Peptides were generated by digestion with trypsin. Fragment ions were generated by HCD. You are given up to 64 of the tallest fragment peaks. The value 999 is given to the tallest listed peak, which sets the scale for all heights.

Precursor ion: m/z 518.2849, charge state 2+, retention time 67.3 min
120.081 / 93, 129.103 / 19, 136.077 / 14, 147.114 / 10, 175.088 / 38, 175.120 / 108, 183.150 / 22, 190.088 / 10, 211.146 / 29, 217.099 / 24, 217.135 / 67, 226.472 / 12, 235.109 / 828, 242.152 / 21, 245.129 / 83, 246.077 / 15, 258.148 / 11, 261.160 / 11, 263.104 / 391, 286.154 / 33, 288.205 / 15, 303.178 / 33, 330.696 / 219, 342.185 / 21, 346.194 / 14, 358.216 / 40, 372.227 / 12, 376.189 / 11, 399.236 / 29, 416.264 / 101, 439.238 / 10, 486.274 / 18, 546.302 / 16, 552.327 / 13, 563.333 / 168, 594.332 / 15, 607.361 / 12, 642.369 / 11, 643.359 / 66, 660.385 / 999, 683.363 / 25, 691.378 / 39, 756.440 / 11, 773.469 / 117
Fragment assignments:
y1	175.12
y2	303.18
y3	416.26
y4	563.33
y5	660.39
y5^2	330.70
y6	773.47
b2	263.10
b3	376.19
y2-17	286.15
y3-17	399.24
y4-17	546.30
y5-17	643.36
y6-17	756.44
a2	235.11
internal LP-28	183.15
internal LP	211.15
internal PF-28	217.14
internal LQ	242.15
internal PF	245.13
internal FL	261.16
internal FLP	358.22
internal PFLQ	486.27
imm. F	120.08
Match: DFLPFLQR
Probability correct: 0.99
Alternative assignments: none in contention
Calculated monoisotopic mass: 1034.5549 Da; Mass error: +0.3 ppm; Share of listed intensity explained: 91%; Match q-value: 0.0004; Order not fixed by the main ion series: D1-F2